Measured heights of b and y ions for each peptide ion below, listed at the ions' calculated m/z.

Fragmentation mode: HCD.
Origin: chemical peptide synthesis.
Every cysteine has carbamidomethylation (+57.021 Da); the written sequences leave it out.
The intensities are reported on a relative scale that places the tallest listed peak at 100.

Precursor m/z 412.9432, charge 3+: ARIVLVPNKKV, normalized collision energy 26
118.086(1) (y1)
220.653(1) (b4^2+)
246.181(3) (y2)
277.195(4) (b5^2+)
293.190(37) (y5^2+)
341.230(1) (b3)
342.724(2) (y6^2+)
374.276(5) (y3)
440.298(23) (b4)
488.319(5) (y4)
553.382(100) (b5)
560.372(1) (b10^2+)
585.372(70) (y5)
652.450(25) (b6)
684.440(3) (y6)

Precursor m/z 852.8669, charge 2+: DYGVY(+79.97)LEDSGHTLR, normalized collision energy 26
175.119(22) (y1)
279.098(19) (b2)
288.203(7) (y2)
336.119(76) (b3)
389.251(6) (y3)
435.187(10) (b4)
526.310(7) (y4)
583.331(7) (y5)
635.777(33) (y10^2+)
670.363(33) (y6)
678.217(22) (b5)
685.311(25) (y11^2+)
713.822(100) (y12^2+)
785.390(32) (y7)
791.301(6) (b6)
795.353(30) (y13^2+)
914.433(33) (y8)
920.344(9) (b7)
1027.517(40) (y9)
1270.546(72) (y10)

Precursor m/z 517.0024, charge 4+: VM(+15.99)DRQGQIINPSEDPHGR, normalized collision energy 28
175.119(3) (y1)
185.103(3) (y3^2+)
232.140(7) (y2)
233.630(48) (y4^2+)
247.111(4) (b2)
291.143(3) (y5^2+)
298.807(3) (y8^3+)
323.652(2) (b5^2+)
352.163(3) (b6^2+)
362.138(2) (b3)
369.199(8) (y3)
374.516(1) (y10^3+)
399.180(10) (y7^2+)
412.211(1) (y11^3+)
416.193(43) (b7^2+)
447.707(100) (y8^2+)
466.252(53) (y4)
472.735(30) (b8^2+)
504.728(43) (y9^2+)
516.590(32) (y14^3+)
518.239(2) (b4)
529.277(8) (b9^2+)
561.270(8) (y10^2+)
581.279(25) (y5)
586.298(11) (b10^2+)
606.966(2) (y16^3+)
617.812(3) (y11^2+)
634.824(1) (b11^2+)
646.298(4) (b5)
655.978(4) (y17^3+)
703.319(4) (b6)
710.322(18) (y6)
797.354(16) (y7)
800.375(1) (b14^2+)
831.378(36) (b7)
894.406(29) (y8)
944.462(24) (b8)
1008.449(8) (y9)
1057.546(6) (b9)
1121.533(1) (y10)
1171.589(5) (b10)

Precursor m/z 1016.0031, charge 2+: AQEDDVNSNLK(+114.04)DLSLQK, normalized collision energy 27
147.113(12) (y1)
200.103(70) (b2)
275.171(40) (y2)
329.146(27) (b3)
388.255(27) (y3)
444.173(15) (b4)
475.287(79) (y4)
559.199(35) (b5)
588.372(45) (y5)
658.268(26) (b6)
703.398(67) (y6)
772.311(19) (b7)
794.420(9) (y13^2+)
851.934(15) (y14^2+)
916.455(32) (y15^2+)
945.536(46) (y7)
1058.620(33) (y8)
1086.470(13) (b10)
1172.663(39) (y9)
1259.695(67) (y10)
1373.738(100) (y11)
1443.635(9) (b12)
1472.807(27) (y12)
1556.719(15) (b13)
1702.861(11) (y14)

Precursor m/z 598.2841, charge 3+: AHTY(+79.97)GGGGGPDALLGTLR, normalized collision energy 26
175.119(4) (y1)
280.182(1) (y5^2+)
288.203(3) (y2)
336.724(2) (y6^2+)
389.251(7) (y3)
391.137(6) (b8^2+)
419.648(2) (b9^2+)
446.272(100) (y4)
468.174(1) (b10^2+)
478.282(21) (y9^2+)
506.793(2) (y10^2+)
525.688(56) (b11^2+)
553.181(3) (b4)
559.356(83) (y5)
561.206(53) (b12^2+)
617.748(12) (b13^2+)
672.440(29) (y6)
674.290(3) (b14^2+)
724.245(6) (b7)
743.477(8) (y7)
781.266(12) (b8)
838.288(35) (b9)
858.504(7) (y8)
955.557(4) (y9)
1050.368(15) (b11)
1121.405(39) (b12)
1234.489(14) (b13)

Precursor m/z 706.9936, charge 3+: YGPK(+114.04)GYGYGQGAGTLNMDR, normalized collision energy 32
175.119(24) (y1)
221.092(18) (b2)
290.146(6) (y2)
421.186(12) (y3)
535.229(38) (y4)
560.283(21) (b4)
617.304(22) (b5)
621.781(4) (b11^2+)
648.313(36) (y5)
749.361(18) (y6)
780.367(24) (b6)
806.383(100) (y7)
837.389(30) (b7)
877.420(31) (y8)
934.441(91) (y9)
1000.452(15) (b8)
1057.474(10) (b9)
1062.500(8) (y10)
1119.521(15) (y11)
1185.532(4) (b10)

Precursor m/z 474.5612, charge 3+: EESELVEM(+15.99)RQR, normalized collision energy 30
175.119(7) (y1)
259.092(5) (b2)
303.178(1) (y2)
303.661(15) (y4^2+)
368.182(21) (y5^2+)
417.716(46) (y6^2+)
474.258(100) (y7^2+)
538.779(28) (y8^2+)
582.296(87) (y9^2+)
606.314(5) (y4)
646.817(7) (y10^2+)

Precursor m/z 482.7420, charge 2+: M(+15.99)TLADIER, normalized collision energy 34
175.119(23) (y1)
249.090(27) (b2)
304.162(8) (y2)
358.701(1) (y6^2+)
362.174(6) (b3)
417.246(46) (y3)
532.273(43) (y4)
603.310(100) (y5)
716.394(70) (y6)
817.441(19) (y7)

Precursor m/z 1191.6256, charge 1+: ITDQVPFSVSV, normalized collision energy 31
205.118(10) (y2)
215.139(14) (b2)
330.166(5) (b3)
391.219(5) (y4)
458.225(34) (b4)
538.287(4) (y5)
557.293(31) (b5)
635.340(100) (y6)
654.346(4) (b6)
734.408(7) (y7)
888.446(4) (b8)
987.515(4) (b9)

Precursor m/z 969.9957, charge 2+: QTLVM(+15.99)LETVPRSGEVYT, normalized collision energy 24
230.114(14) (b2)
283.129(9) (y2)
343.198(13) (b3)
442.266(12) (b4)
589.301(8) (b5)
702.385(7) (b6)
749.366(2) (y13^2+)
779.401(8) (b14^2+)
798.901(2) (y14^2+)
811.394(4) (y7)
828.935(18) (b15^2+)
831.428(7) (b7)
855.443(2) (y15^2+)
908.447(100) (y8)
910.467(11) (b16^2+)
932.476(5) (b8)
1007.516(18) (y9)
1031.544(9) (b9)
1108.563(27) (y10)
1237.606(27) (y11)
1350.690(22) (y12)
1497.725(25) (y13)
1596.794(8) (y14)
1709.878(4) (y15)

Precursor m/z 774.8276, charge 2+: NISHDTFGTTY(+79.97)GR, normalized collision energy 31
175.119(26) (y1)
228.134(55) (b2)
567.252(14) (b5)
576.218(12) (y4)
617.748(64) (y10^2+)
661.264(70) (y11^2+)
677.265(9) (y5)
717.806(10) (y12^2+)
734.287(63) (y6)
881.355(43) (y7)
982.403(86) (y8)
1097.430(100) (y9)
1234.489(30) (y10)
1321.521(57) (y11)

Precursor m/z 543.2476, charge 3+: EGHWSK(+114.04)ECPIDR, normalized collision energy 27
175.119(11) (y1)
250.645(17) (y4^2+)
290.146(8) (y2)
324.130(9) (b3)
330.660(12) (y5^2+)
403.230(6) (y3)
420.193(4) (b6^2+)
484.715(10) (b7^2+)
500.283(100) (y4)
510.210(6) (b4)
516.251(4) (y7^2+)
559.767(4) (y8^2+)
564.730(14) (b8^2+)
597.242(4) (b5)
652.806(4) (y9^2+)
660.313(33) (y5)
721.336(3) (y10^2+)
789.356(16) (y6)
839.379(3) (b6)
968.422(4) (b7)

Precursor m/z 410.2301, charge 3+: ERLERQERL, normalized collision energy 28
132.102(5) (y1)
264.642(3) (b4^2+)
286.151(18) (b2)
288.203(14) (y2)
342.693(27) (b5^2+)
351.206(40) (y5^2+)
399.235(15) (b3)
406.722(17) (b6^2+)
415.728(58) (y6^2+)
417.246(21) (y3)
471.244(26) (b7^2+)
472.270(100) (y7^2+)
528.278(42) (b4)
545.304(37) (y4)
549.294(5) (b8^2+)
684.379(10) (b5)